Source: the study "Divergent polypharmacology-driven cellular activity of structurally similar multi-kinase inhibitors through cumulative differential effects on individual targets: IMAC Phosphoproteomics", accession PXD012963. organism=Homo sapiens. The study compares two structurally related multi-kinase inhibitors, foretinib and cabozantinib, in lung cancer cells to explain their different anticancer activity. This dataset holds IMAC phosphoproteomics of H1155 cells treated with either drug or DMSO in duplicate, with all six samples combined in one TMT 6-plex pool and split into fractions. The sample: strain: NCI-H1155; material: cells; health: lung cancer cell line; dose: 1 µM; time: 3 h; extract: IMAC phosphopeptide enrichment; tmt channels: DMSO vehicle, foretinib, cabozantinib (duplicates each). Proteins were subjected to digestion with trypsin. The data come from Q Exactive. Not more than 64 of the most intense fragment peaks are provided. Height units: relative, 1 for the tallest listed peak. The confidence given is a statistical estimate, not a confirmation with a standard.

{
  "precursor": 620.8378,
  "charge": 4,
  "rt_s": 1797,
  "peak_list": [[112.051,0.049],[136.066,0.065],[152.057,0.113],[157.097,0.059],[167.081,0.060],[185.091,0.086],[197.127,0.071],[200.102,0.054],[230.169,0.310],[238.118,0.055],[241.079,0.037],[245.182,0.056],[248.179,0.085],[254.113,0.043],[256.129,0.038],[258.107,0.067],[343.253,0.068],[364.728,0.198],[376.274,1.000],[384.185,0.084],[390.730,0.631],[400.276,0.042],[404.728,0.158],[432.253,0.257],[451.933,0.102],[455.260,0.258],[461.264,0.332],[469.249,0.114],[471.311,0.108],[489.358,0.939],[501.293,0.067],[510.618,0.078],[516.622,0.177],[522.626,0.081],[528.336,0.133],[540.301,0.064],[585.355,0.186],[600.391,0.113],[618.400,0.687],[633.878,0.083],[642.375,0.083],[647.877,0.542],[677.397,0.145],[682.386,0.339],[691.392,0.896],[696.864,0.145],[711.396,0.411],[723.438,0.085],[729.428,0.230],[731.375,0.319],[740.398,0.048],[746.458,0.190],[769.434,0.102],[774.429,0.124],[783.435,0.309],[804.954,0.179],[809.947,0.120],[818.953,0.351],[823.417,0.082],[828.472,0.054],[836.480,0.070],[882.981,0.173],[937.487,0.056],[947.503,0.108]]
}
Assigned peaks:
ion	m/z
int SP-28	157.097
int SP-18	167.081
int SP	185.091
int AQ	200.102
whole tag	230.169
int PSA-18	238.118
y2^2+	245.182
int PSA	256.129
int QE	258.107
b1	343.253
y4-18^2+	364.728
y1	376.274
int PSAQ	384.185
b2	400.276
b3	471.311
y2	489.358
y7^2+	501.293
b4	528.336
b5	585.355
y3-18	600.391
y3	618.400
b6	642.375
b10-98^2+	647.877
b11-98^2+	691.392
b10^2+	696.864
b7-98	711.396
y9^2+	723.438
y4-17	729.428
b11-18^2+	731.375
y4	746.458
b13-98^2+	783.435
b14-98^2+	818.953
b13-18^2+	823.417
y11^2+	836.480
b15-98^2+	882.981
b9-98	937.487
b16-98^2+	947.503
Ranking:
  (+229.16)-LGAGGGS(+79.97)PEK(+229.16)SPSAQELK(+229.16), probability 0.99
Modified residues: a TMT 6/10/11-plex tag on the N-terminus, phosphorylation on S7, a TMT 6/10/11-plex tag on K10 and a TMT 6/10/11-plex tag on K18
Calculated monoisotopic mass: 2479.3292 Da
Precursor error: -2.9 ppm
Explained intensity: 68%
Order not fixed by the main ion series: P8-E9, P12-A14